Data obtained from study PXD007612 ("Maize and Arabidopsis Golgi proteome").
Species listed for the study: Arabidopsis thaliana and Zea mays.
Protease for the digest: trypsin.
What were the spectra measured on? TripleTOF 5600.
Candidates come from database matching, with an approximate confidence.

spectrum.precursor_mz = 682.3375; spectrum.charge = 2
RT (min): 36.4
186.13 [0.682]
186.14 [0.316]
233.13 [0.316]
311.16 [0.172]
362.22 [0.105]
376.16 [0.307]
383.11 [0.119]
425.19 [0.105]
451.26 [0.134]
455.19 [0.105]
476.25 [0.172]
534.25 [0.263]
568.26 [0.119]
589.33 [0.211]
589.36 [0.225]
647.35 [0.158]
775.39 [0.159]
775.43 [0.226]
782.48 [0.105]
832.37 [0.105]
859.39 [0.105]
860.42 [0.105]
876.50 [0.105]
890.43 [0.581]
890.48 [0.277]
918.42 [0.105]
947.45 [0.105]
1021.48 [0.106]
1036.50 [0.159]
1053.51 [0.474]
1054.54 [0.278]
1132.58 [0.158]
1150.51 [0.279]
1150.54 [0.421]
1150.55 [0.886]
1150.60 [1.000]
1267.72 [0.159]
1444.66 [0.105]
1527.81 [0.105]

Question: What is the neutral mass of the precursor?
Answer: 1362.660 Da [(m/z − 1.00728) × 2].

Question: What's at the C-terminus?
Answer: That is lysine (K).

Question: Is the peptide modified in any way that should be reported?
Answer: No.

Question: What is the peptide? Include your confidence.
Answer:
- NVPYDWINSQK, 0.99

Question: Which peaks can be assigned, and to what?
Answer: 476.25 y_4; 589.33 y_5; 775.39 y_6; 890.43 y_7; 1053.51 y_8; 1150.55 y_9; 311.16 b_3; 1036.50 y_8-NH3; 186.13 a_2

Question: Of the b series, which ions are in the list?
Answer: b3.